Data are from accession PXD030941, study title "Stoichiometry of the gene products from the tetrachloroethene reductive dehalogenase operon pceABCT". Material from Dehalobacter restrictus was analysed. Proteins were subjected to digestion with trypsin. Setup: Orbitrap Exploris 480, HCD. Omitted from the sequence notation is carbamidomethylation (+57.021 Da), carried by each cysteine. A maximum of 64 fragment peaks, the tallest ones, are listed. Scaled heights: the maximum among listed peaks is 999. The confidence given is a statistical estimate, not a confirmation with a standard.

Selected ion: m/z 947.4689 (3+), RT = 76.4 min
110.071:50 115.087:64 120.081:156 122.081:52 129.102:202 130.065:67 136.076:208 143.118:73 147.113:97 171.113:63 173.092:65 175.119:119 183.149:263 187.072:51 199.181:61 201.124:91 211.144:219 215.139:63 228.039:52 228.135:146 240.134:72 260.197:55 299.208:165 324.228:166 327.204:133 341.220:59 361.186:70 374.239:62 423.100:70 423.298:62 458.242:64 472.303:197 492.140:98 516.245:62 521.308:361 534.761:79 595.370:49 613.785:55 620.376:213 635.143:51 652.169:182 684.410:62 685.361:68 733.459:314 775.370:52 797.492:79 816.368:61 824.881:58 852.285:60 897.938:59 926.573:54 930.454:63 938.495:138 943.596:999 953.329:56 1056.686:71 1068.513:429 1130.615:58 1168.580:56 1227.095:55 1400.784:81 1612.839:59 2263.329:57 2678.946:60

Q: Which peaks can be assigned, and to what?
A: imm(F) 120.081, y1-H2O 129.102, a2 143.118, y1 147.113, b2 171.113, int(TA) 173.092, int(IP-CO) 183.149, int(SL) 201.124, int(IP) 211.144, b3 228.135, y2 260.197, a4 299.208, int(IPI) 324.228, b4 327.204, int(VFN) 361.186, y3 374.239, int(CM[+15.9949]D) 423.100, int(PIIV) 423.298, b5 458.242, y8++ 472.303, int(M[+15.9949]DND) 492.140, y4 521.308, y5 620.376, int(PIIVFN) 684.410, y6 733.459, y8-NH3 926.573, y8 943.596, y9 1056.686, y12 1400.784

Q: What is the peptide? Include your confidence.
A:
#1 GLGVMDSTATSLCM[+15.9949]DNDIPIIVFNLK	95%